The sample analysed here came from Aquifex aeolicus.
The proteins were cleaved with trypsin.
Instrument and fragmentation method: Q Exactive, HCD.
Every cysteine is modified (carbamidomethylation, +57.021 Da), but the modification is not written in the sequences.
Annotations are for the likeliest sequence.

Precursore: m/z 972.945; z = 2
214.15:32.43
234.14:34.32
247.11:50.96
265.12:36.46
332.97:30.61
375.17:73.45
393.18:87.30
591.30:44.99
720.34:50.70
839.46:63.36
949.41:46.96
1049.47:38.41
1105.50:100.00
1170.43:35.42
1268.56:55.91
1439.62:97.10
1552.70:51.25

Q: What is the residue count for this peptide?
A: It contains 17 residues.

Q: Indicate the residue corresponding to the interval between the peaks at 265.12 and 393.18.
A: A difference of 128.06 is observed; it matches glutamine (Q), residue mass 128.06.

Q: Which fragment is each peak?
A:
| m/z | ion |
|---|---|
| 234.14 | y2 |
| 591.30 | y5 |
| 720.34 | y6 |
| 949.41 | y8 |
| 1105.50 | y10 |
| 1268.56 | y11 |
| 1439.62 | y13 |
| 1552.70 | y14 |
| 265.12 | b2 |
| 393.18 | b3 |
| 247.11 | b2-H2O |
| 375.17 | b3-H2O |

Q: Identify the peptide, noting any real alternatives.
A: {"YTQIGNYGVNDEDIESK": 0.99}

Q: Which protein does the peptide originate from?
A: Carbamoyl phosphate synthase small chain (carA, O66727), residues 57 to 73.

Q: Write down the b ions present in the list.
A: b2 and b3.

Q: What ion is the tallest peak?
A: Identity of m/z 1105.50: y10 - the last 10 residues (GVNDEDIESK), charge 1+.

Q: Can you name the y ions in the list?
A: y2, y5, y6, y8, y10, y11, y13 and y14.